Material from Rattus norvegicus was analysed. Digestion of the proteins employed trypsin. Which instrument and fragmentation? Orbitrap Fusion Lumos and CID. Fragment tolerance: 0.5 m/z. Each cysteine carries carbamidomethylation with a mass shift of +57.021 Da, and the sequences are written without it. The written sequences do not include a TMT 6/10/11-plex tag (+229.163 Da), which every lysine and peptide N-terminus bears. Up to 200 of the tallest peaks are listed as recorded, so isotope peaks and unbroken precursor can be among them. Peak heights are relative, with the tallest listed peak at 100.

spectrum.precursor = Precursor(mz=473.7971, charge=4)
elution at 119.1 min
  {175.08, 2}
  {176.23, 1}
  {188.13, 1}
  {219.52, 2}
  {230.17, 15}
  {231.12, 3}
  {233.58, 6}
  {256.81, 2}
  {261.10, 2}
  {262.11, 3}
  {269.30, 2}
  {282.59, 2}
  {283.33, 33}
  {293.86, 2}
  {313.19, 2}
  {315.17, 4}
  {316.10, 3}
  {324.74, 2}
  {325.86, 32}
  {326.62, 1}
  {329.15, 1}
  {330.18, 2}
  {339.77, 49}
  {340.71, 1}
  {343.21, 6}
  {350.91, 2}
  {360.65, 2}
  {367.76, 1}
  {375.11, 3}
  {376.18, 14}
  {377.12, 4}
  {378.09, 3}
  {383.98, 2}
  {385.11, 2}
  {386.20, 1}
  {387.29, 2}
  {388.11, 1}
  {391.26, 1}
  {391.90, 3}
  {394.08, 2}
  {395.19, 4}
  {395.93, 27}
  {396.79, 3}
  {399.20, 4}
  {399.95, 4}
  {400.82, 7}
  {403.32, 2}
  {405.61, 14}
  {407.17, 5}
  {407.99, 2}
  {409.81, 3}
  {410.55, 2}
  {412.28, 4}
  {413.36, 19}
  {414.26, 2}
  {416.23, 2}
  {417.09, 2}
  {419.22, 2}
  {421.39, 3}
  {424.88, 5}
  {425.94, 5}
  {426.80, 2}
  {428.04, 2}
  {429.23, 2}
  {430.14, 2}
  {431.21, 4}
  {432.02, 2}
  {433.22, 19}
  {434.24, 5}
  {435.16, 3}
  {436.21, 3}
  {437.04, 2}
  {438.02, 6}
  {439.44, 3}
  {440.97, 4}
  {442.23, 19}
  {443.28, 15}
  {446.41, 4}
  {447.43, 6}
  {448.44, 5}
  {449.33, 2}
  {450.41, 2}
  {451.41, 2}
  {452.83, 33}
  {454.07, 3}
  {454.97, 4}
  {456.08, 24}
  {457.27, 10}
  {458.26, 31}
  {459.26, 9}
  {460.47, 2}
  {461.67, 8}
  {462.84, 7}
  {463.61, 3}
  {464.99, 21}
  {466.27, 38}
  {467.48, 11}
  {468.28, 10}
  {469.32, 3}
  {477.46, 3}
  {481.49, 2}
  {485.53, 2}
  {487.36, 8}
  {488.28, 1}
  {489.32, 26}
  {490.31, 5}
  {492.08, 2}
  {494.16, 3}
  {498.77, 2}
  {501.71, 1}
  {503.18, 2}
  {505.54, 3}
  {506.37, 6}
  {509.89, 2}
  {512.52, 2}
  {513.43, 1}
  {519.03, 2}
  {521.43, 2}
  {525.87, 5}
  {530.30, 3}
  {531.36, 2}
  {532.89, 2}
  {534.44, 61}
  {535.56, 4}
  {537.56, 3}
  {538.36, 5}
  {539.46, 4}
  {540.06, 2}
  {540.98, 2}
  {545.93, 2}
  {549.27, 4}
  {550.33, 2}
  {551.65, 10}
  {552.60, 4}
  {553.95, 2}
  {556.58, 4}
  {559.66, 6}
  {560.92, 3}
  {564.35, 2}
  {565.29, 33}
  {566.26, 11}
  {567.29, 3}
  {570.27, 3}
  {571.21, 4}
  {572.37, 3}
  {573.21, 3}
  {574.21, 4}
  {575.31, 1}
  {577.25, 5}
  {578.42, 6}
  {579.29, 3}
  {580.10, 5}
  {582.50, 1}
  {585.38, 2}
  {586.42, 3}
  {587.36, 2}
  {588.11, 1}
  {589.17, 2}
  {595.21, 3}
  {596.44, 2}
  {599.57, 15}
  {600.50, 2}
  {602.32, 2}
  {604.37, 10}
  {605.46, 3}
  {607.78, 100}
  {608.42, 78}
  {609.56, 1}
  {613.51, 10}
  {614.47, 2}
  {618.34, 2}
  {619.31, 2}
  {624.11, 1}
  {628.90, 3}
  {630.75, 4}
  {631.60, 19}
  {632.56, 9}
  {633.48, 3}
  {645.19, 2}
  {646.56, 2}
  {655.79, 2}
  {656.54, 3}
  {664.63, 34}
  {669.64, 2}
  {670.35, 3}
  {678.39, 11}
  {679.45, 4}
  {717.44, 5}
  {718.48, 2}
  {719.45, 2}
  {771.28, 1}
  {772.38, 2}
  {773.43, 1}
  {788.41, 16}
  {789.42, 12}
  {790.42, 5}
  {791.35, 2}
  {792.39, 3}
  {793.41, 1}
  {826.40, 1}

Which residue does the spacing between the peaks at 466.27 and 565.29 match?
Here the gap is 99.02, a match for valine (V) with its residue mass of 99.07.

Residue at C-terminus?
K, lysine.

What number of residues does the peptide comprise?
Peptide length = 10 residues.

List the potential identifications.
VHVIFNYKGK
ID confidence: 99%
Other contenders: none in contention

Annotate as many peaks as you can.
376.18 y1+ +K, 433.22 y2+ +G, 395.93 y3++ +K, 534.44 y5++ +NY, 607.78 y6++ +F, 405.61 y6+++, 664.63 y7++ +I, 466.27 b2+ +VH, 565.29 b3+ +V, 283.33 b3++, 678.39 b4+ +I, 339.77 b4++, 413.36 b5++ +F, 551.65 b7++ +NY, 377.12 y1+ iso1, 434.24 y2+ iso1, 566.26 b3+ iso1, 679.45 b4+ iso1

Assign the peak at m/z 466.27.
m/z 466.27 corresponds to b2+, i.e. the first 2 residues (VH), charge 1+.